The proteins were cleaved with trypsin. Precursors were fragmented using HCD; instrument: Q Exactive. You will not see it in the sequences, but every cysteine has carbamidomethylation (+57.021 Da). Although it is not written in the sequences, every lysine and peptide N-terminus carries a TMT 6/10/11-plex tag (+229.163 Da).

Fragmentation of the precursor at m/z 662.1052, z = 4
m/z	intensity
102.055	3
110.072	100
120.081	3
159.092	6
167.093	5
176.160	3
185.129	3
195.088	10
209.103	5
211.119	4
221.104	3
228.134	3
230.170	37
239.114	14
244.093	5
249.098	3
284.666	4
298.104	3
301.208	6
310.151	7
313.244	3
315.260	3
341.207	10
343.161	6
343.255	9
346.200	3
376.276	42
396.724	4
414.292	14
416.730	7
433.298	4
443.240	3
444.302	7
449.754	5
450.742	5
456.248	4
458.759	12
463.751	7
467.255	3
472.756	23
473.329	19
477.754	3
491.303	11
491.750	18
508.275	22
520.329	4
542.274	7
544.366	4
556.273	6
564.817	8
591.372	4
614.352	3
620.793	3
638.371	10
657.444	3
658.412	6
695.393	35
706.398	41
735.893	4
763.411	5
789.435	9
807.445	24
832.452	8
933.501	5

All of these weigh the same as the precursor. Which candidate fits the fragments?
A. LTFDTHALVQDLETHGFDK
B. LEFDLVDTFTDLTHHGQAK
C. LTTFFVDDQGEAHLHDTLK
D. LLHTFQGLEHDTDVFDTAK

Choose A, LTFDTHALVQDLETHGFDK.

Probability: 99%
What each peak is: 110.072 Imm-H, 376.276 y1, 706.398 b4, 230.170 whole tag, 695.393 y4, 807.445 b5, 472.756 b6++, 508.275 b7++, 239.114 int(TH), 491.303 y2, 638.371 y3, 195.088 int(HG), 789.435 b5-H2O, 343.255 b1, 832.452 y5, 564.817 b8++, 444.302 b2, 310.151 int(THA), 463.751 b6-H2O++, 416.730 y5++, 343.161 int(VQD), 167.093 int(HG-CO), 933.501 y6, 244.093 int(QD), 209.103 int(HA), 211.119 int(TH-CO), 735.893 b11++, 456.248 int(LVQD), 591.372 b3, 120.081 Imm-F, 315.260 a1, 185.129 int(AL), 221.104 int(TH-H2O), 102.055 Imm-E, 614.352 b9++, 228.134 int(VQ), 467.255 y6++